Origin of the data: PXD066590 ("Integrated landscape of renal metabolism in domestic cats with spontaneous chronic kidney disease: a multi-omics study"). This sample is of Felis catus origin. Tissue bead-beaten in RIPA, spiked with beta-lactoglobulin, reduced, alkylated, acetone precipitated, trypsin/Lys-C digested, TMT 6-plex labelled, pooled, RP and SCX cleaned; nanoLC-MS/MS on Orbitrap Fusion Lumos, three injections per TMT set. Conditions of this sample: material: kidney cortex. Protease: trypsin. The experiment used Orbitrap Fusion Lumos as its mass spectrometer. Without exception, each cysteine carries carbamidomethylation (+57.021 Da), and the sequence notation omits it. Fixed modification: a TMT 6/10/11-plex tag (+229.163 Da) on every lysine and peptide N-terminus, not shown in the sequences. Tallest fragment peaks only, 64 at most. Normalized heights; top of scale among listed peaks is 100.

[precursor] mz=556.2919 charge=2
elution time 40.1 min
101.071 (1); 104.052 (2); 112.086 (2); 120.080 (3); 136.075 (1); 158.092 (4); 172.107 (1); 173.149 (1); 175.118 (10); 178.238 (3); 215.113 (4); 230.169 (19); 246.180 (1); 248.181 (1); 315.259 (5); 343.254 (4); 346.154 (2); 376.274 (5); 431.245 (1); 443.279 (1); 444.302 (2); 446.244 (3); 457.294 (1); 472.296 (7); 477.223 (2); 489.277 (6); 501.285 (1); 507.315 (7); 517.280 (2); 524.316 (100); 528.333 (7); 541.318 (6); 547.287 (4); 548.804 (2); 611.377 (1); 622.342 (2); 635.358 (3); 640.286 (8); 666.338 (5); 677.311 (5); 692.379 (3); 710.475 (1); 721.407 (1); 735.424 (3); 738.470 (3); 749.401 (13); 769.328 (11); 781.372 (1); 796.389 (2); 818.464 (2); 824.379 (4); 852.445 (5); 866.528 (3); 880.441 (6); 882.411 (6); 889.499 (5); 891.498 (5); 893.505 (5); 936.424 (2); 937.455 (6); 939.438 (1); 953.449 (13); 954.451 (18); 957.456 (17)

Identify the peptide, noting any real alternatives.
IEYGGMGR (high, 99%)

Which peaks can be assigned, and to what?
M immonium 104.052
R-NH3 immonium 112.086
Y immonium 136.075
y1-NH3 158.092
y1 175.118
y2-NH3 215.113
cleaved tag 230.169
a1 315.259
b1 343.254
y3-NH3 346.154
a2 444.302
b2 472.296
y5 477.223
p-H2O(2+) 547.287
b3 635.358
y6 640.286
b4 692.379
a5 721.407
b5 749.401
y7 769.328
a6 852.445
b6 880.441
b7 937.455

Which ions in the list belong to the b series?
b1, b2, b3, b4, b5, b6 and b7.

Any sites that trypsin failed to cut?
No missed sites.

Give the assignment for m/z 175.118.
For m/z 175.118, the assignment is y1: the last residue (R), charge 1+.